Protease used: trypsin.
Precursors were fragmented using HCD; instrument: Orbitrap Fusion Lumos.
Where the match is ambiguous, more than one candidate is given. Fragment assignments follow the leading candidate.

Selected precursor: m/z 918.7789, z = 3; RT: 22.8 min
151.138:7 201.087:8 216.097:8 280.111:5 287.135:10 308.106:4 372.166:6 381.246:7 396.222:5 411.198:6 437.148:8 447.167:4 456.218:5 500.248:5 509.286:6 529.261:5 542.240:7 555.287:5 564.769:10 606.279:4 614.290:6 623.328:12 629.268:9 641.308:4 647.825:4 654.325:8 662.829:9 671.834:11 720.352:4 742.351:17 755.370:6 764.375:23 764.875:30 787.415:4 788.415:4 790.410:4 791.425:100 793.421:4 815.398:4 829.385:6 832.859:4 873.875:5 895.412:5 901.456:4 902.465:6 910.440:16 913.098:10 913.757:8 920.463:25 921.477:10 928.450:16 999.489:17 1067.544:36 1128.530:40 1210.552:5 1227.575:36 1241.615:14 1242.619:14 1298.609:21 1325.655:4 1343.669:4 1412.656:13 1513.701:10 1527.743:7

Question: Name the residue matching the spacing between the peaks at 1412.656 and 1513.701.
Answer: Measured gap 101.045 versus residue mass 101.048: a match to threonine (T).

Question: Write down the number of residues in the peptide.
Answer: 24 residues long.

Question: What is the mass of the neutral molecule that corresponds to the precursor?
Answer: Computed: 2753.315 Da. Method: (m/z − 1.00728) × 3.

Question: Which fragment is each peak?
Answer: y1 at 151.138, y3 at 381.246, y7++ at 396.222, y9 at 1067.544, y10 at 1227.575, y10++ at 614.290, y11 at 1298.609, y12 at 1412.656, y13 at 1513.701, b3 at 372.166, b5 at 629.268, b6 at 742.351, b7 at 829.385, b8 at 928.450, b9 at 999.489, b9++ at 500.248, b10 at 1128.530, b10++ at 564.769, b11 at 1241.615, b12++ at 671.834, b14 at 1527.743, b14++ at 764.375, y8-H2O at 902.465, y10-NH3 at 1210.552, b8-H2O at 910.440, b8-NH3++ at 456.218, b12-H2O++ at 662.829, b14-H2O++ at 755.370, precursor-NH3+++ at 913.098, internal AE at 201.087, internal TN at 216.097, internal C[+57.0215]F-CO at 280.111, internal TNA at 287.135, internal C[+57.0215]F at 308.106, internal PANQ at 411.198, internal C[+57.0215]FE at 437.148, internal TNAC[+57.0215] at 447.167, internal PANQM at 542.240, internal PANQMV at 641.308, b14++ M+1 at 764.875, b11 M+1 at 1242.619

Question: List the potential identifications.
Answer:
* AYHEQLSVAEITNAC[+57.0215]FEPANQMVK[+4.0251] (near certain, 99%)

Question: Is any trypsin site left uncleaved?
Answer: No.

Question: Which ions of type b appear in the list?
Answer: b3, b5, b6, b7, b8, b9, b10, b11, b12 and b14.

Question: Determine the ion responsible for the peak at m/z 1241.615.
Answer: The signal at m/z 1241.615 is annotated b11: the first 11 residues (AYHEQLSVAEI), charge 1+.

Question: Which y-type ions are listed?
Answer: y1, y3, y7, y9, y10, y11, y12 and y13.